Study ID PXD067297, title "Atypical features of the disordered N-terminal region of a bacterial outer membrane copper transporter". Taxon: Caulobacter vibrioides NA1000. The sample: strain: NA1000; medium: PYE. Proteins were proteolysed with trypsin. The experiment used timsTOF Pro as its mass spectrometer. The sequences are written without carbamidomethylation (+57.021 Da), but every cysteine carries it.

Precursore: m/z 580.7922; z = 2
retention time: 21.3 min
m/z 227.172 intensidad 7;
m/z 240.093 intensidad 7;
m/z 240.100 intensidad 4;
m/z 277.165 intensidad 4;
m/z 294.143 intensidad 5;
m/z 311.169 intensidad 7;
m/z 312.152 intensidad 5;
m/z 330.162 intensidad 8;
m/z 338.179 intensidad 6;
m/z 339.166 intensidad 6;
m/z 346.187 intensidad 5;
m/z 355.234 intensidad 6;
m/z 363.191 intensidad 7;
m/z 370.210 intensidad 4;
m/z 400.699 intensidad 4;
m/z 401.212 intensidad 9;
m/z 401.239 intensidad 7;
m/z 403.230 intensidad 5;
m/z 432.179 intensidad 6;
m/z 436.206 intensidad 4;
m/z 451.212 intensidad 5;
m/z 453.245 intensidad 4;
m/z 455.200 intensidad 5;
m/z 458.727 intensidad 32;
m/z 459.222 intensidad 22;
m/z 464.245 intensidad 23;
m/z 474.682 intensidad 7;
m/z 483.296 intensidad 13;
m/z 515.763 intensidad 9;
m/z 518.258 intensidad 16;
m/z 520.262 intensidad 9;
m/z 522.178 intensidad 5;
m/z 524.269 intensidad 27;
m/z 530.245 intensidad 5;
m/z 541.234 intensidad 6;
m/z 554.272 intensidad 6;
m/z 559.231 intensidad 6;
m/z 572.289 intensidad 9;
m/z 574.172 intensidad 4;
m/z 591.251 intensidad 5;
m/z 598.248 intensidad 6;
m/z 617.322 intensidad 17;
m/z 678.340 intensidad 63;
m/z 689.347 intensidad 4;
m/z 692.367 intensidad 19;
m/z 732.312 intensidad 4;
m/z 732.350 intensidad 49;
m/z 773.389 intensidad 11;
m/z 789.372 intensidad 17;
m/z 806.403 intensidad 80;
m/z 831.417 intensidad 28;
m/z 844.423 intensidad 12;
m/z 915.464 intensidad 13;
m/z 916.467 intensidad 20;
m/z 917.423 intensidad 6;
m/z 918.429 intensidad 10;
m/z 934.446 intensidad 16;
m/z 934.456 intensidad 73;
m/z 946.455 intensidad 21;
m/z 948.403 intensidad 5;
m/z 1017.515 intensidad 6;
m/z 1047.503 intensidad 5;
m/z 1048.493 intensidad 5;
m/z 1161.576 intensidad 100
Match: LTDVDVDAGGAK - 0.99
PTMs: none
Calculated mass: 1159.5721 Da
Species: Caulobacter vibrioides
Neutral mass: 1159.570 Da
Cleavage: one end was not made by the enzyme
Explained peaks: 403.230 [y5], 518.258 [y6], 617.322 [y7], 732.350 [y8], 831.417 [y9], 946.455 [y10], 1047.503 [y11], 330.162 [b3], 312.152 [b3-H2O], 572.289 [parent-NH3++]